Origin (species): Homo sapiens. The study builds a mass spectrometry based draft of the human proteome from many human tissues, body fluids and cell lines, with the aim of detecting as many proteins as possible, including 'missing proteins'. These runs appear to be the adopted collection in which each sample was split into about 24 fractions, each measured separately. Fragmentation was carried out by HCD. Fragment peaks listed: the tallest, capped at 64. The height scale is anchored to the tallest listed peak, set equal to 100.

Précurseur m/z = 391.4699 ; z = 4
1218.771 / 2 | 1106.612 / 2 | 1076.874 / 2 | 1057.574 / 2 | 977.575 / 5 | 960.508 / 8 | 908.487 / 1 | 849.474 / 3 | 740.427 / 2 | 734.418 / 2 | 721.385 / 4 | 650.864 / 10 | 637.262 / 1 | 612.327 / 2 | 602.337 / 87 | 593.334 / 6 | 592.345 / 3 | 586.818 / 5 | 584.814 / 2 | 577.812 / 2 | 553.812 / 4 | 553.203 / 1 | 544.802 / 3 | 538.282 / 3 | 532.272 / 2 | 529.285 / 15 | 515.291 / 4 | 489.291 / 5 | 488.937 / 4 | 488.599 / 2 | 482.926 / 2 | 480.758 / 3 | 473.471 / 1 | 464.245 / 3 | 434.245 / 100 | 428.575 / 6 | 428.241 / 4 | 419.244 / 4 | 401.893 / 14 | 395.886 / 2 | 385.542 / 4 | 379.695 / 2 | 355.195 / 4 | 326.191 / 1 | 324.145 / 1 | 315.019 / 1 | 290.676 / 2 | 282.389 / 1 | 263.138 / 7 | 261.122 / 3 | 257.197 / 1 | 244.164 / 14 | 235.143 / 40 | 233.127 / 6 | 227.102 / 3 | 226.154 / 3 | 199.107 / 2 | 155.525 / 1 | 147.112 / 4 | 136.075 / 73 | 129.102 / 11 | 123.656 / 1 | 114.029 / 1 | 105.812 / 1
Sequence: VYPPEKKEKGYPK (confidence 99%)
Chemical formula: C74H115N17O20
Monoisotopic mass: 1561.8504 Da
Bonds covered: 11 of 12
Protein match: Hemopexin (HPX, P02790)
Residues: 118-130
Organism: Homo sapiens
Precursor neutral mass: 1561.850 Da
Residues whose order the peaks leave open: G10-Y11
Assigned peaks: 129.102: y1-H2O; 136.075: imm(Y); 147.112: y1; 199.107: int(PE-CO); 226.154: y2-H2O; 227.102: int(PE); 233.127: int(YP-CO); 235.143: a2; 244.164: y2; 257.197: int(KK); 261.122: int(YP); 263.138: b2; 355.195: int(PEK); 401.893: y10+++; 434.245: y11+++; 464.245: y4; 488.599: y12+++; 488.937: y12+++ isotope; 489.291: y8++; 544.802: y9-H2O++; 553.812: y9++; 592.345: y5; 593.334: y10-H2O++; 602.337: y10++; 650.864: y11++; 721.385: y6; 740.427: int(PEKKEK); 849.474: y7; 977.575: y8; 1106.612: y9